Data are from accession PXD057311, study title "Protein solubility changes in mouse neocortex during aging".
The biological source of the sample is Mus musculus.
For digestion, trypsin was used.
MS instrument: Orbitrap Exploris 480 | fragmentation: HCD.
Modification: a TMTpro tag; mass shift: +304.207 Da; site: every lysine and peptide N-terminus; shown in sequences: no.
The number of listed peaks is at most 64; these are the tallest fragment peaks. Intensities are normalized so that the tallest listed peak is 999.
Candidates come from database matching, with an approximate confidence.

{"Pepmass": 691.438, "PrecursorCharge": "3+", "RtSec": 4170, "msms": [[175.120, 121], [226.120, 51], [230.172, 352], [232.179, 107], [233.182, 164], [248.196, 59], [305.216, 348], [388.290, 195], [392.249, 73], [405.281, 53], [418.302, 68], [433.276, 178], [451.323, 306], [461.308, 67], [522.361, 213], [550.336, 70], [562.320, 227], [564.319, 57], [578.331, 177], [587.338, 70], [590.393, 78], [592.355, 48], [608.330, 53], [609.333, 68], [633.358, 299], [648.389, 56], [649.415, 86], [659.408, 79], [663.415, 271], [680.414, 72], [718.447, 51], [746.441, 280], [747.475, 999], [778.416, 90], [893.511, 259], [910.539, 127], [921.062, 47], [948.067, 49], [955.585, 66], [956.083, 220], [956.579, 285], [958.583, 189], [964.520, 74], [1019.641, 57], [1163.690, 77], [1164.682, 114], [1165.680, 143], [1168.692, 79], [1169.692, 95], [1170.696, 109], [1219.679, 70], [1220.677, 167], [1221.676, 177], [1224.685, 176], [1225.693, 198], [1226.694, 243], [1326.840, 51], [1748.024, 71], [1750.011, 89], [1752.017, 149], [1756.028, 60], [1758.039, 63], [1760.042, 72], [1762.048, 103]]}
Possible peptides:
1) QEALFKPQAK	probable
Mods: only the fixed ones; Calculated mass: 2071.2611 Da; Cleavages seen: 8 of 9; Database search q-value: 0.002; Protein match: TRAF family member-associated NF-kappa-B activator (Tank, P70347); Protein positions: 223-232; Protein's organism: Mus musculus; Order not shown by the fragments: P7-Q8
Interpreted peaks: 305.22 = cleaved tag | 405.28 = a1 | 433.28 = b1 | 451.32 = y1 | 522.36 = y2 | 562.32 = b2 | 590.39 = y5 2+ | 633.36 = b3 | 663.42 = b6 2+ | 718.45 = a4 | 746.44 = b4 | 747.48 = y4 | 893.51 = b5 | 1326.84 = y6